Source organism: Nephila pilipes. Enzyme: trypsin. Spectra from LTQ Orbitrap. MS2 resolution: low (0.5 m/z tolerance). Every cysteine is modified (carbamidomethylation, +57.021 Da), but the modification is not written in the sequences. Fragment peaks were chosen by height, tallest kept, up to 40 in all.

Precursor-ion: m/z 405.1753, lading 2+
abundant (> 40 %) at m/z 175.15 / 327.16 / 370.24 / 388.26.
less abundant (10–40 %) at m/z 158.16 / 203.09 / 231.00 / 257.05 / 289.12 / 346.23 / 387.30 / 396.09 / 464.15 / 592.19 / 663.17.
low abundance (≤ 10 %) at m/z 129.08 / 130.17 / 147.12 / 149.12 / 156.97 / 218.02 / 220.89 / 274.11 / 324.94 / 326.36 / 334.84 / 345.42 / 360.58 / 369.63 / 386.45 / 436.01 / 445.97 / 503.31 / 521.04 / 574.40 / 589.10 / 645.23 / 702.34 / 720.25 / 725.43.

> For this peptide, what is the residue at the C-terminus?
Alanine [A].

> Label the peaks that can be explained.
y2-H2O = 129.08 | y2 = 147.12 | b2-H2O = 203.09 | y3 = 218.02 | b2 = 220.89 | y4 = 289.12 | y5 = 346.23 | p-H2O++ = 396.09 | b5-H2O = 445.97 | b5 = 464.15 | b6-H2O = 503.31 | b6 = 521.04 | y8 = 589.10 | b7 = 592.19 | b8-H2O = 645.23 | b8 = 663.17 | b9-H2O = 702.34 | b9 = 720.25

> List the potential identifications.
GYGGEGAAGA
Assignment confidence: 0.99
Alternatives: nothing close